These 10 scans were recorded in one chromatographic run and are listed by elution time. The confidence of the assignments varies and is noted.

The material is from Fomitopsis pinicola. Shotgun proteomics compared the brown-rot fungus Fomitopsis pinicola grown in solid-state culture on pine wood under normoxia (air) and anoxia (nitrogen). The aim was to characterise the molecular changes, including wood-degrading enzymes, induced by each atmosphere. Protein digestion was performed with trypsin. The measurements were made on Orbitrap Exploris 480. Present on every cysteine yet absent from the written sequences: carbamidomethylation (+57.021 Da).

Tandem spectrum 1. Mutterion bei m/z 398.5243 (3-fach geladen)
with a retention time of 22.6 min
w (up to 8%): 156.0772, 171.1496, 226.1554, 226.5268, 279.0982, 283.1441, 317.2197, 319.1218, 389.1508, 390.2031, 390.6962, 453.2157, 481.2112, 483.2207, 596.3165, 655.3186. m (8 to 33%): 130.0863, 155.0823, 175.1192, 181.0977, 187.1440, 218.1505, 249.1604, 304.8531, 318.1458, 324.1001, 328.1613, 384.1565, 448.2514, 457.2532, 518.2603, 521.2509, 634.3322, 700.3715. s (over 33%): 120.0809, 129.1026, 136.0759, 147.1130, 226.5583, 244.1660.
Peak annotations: 147.1130 y1, 518.2603 y5, 655.3186 y6, 328.1613 y6++, 129.1026 y1-H2O, 130.0863 y1-NH3, 283.1441 a2, 279.0982 internal YD, 120.0809 Imm-F, 136.0759 Imm-Y
Proposed sequence: FYDLHGEGQK [90%]
Mods: none
Intensity explained: 49%
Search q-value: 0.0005
Measured neutral mass: 1192.551 Da
Order not fixed by the main ion series: F1-L4, G6-Q9

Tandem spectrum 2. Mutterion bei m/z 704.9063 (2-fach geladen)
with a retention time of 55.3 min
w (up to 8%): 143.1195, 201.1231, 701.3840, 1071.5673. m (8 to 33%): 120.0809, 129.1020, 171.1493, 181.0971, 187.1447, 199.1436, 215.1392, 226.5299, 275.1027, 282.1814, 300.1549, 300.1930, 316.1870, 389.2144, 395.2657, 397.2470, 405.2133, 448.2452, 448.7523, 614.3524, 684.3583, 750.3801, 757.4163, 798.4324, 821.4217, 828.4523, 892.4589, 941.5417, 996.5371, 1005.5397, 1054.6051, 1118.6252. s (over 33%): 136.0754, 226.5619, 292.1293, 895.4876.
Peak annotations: 614.3524 y6, 701.3840 y7, 798.4324 y8, 895.4876 y9, 448.2452 y9++, 996.5371 y10, 199.1436 b2, 300.1930 b3, 129.1020 y1-H2O, 684.3583 y7-NH3, 282.1814 b3-H2O, 395.2657 b4-H2O, 171.1493 a2, 300.1549 internal EGL, 316.1870 internal TIT
Proposed sequence: VVTITPPSPAEGLK [99%]
Mods: none
Intensity explained: 41%
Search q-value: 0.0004
From protein: amidase (FOMPIDRAFT_1135903, S8F3P8)
Measured neutral mass: 1407.798 Da
Order not fixed by the main ion series: P9-K14
Probable co-eluting peptide: YQLIAATM(ox)LGQGK (2+, m/z 705.38): 292.1293 b2, 389.2144 y4, 405.2133 b3, 750.3801 y7, 821.4217 y8, 892.4589 y9, 1005.5397 y10, 1118.6252 y11

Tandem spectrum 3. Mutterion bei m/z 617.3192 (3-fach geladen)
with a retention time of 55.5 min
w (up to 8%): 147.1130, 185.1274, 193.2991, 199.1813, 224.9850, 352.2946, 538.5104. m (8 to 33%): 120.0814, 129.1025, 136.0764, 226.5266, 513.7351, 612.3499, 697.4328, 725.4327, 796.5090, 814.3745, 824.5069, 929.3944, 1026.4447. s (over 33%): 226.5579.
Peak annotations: 147.1130 y1, 814.3745 y8, 929.3944 y9, 1026.4447 y10, 513.7351 y10++, 612.3499 b6, 725.4327 b7, 824.5069 b8, 129.1025 y1-H2O, 697.4328 a7, 796.5090 a8, 120.0814 Imm-F, 136.0764 Imm-Y
Proposed sequence: TRPISGLVPDGGGYGFEK [90%]
Mods: none
Intensity explained: 55%
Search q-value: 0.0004
From protein: Piwi domain-containing protein (FOMPIDRAFT_1111804, S8EIZ4)
Measured neutral mass: 1848.936 Da
Order not fixed by the main ion series: T1-G6, G11-E17

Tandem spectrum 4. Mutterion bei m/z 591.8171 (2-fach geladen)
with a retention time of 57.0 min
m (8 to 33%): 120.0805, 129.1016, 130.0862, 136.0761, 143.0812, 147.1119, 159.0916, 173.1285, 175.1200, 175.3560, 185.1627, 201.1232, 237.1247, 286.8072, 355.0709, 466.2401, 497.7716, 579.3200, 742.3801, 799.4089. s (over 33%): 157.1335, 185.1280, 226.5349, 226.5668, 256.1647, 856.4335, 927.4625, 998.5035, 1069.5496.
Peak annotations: 175.1200 y1, 466.2401 y4, 579.3200 y5, 742.3801 y6, 799.4089 y7, 856.4335 y8, 927.4625 y9, 998.5035 y10, 1069.5496 y11, 185.1280 b2, 256.1647 b3, 157.1335 a2, 143.0812 internal AA, 173.1285 internal IS-CO, 201.1232 internal IS, 120.0805 Imm-F, 136.0761 Imm-Y
Proposed sequence: IAAAGGYISFGR [99%]
Mods: none
Intensity explained: 65%
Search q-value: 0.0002
From protein: protein-serine/threonine phosphatase (FOMPIDRAFT_1021536, S8FVX8)
Measured neutral mass: 1181.620 Da
Order not fixed by the main ion series: S9-G11

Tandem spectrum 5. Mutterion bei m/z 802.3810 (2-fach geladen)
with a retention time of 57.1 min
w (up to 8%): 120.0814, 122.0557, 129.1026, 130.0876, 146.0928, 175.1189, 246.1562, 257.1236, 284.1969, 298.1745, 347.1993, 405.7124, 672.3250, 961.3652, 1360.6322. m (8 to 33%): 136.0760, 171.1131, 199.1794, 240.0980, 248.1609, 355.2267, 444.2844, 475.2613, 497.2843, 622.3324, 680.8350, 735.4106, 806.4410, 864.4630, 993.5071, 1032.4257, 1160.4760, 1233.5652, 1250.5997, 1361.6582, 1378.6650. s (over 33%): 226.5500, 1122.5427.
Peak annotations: 248.1609 y2, 444.2844 y4, 806.4410 y7, 961.3652 b7, 1032.4257 b8, 1160.4760 b9, 129.1026 y1-H2O, 130.0876 y1-NH3, 298.1745 internal PVT, 136.0760 Imm-Y
Proposed sequence: (pyro)-QWYEAHYAQPVTK [90%]
Mods: cyclisation to pyroglutamate on the N-terminus
Intensity explained: 23%
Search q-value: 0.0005
Measured neutral mass: 1602.747 Da
Order not fixed by the main ion series: Q1-H6, P10-V11, T12-K13
Probable co-eluting peptide: IIQQEEEIFQTAR (2+, m/z 802.92): 175.1189 y1, 246.1562 y2, 475.2613 y4, 622.3324 y5, 735.4106 y6, 864.4630 y7, 993.5071 y8, 1122.5427 y9, 1250.5997 y10, 1378.6650 y11

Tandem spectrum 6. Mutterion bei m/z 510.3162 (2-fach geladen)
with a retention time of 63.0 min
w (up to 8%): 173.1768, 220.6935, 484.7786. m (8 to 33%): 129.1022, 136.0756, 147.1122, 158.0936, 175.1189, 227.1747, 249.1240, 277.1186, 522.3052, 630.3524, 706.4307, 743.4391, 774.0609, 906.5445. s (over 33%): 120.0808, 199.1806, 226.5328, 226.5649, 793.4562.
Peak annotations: 175.1189 y1, 522.3052 y4, 706.4307 y6, 793.4562 y7, 906.5445 y8, 227.1747 b2, 158.0936 y1-NH3, 199.1806 a2, 136.0756 Imm-Y
Proposed sequence: ILSALYLAR [99%]
Mods: none
Intensity explained: 49%
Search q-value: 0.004
Measured neutral mass: 1018.618 Da
Order not fixed by the main ion series: A4-L5, Y6-A8

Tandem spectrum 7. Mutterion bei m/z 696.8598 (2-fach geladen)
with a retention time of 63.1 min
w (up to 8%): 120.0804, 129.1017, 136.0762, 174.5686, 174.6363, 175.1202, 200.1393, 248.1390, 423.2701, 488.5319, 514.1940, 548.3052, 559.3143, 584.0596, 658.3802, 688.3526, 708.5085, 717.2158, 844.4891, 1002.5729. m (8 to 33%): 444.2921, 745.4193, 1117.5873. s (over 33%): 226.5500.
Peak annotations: 175.1202 y1, 444.2921 y4, 559.3143 y5, 658.3802 y6, 745.4193 y7, 844.4891 y8, 1002.5729 y10, 1117.5873 y11, 248.1390 a2, 688.3526 p-NH3++, 120.0804 Imm-F
Proposed sequence: QFDGTVSVDGVLR [99%]
Mods: none
Intensity explained: 34%
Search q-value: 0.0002
Measured neutral mass: 1391.705 Da
Order not fixed by the main ion series: Q1-F2, G4-T5, G10-L12

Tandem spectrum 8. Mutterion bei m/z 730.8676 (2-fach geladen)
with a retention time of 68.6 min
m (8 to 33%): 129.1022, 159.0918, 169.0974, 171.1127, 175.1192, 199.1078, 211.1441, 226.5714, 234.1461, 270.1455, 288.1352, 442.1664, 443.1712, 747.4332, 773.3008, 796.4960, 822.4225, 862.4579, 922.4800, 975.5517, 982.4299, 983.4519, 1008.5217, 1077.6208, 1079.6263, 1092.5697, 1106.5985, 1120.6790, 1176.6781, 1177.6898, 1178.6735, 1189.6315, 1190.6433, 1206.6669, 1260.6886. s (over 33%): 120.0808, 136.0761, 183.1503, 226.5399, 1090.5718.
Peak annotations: 234.1461 y2, 822.4225 y8, 1008.5217 y10, 129.1022 y1-H2O, 288.1352 b3-H2O, 120.0808 Imm-F
Proposed sequence: GTFFSVSSSDLVSK [60%]
Measured neutral mass: 1459.721 Da

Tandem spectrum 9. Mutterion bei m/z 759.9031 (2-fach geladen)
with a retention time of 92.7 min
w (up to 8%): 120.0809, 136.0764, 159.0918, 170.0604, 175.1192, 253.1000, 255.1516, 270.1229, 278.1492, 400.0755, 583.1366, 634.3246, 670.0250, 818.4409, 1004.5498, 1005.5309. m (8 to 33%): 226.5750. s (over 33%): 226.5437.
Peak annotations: 278.1492 y2, 634.3246 y6, 818.4409 y8, 1004.5498 y10, 270.1229 b2-H2O, 159.0918 Imm-W
Proposed sequence: WTVQSVLAGADLMK [90%]
Mods: none
Intensity explained: 18%
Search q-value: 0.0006
Measured neutral mass: 1517.792 Da
Order not fixed by the main ion series: W1-Q4, S5-V6, L7-A8, G9-L12, M13-K14

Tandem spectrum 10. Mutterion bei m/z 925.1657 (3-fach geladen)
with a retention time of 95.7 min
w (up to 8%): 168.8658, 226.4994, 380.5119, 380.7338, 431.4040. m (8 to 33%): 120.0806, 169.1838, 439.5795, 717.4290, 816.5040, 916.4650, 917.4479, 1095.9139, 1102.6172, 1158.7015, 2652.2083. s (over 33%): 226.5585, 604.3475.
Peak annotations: 604.3475 y6, 717.4290 y7, 816.5040 y8, 1102.6172 y11, 120.0806 Imm-F
Proposed sequence: VAEALEVGM(ox)VGTNTGLISQAVIPFGGVK [60%]
Measured neutral mass: 2772.475 Da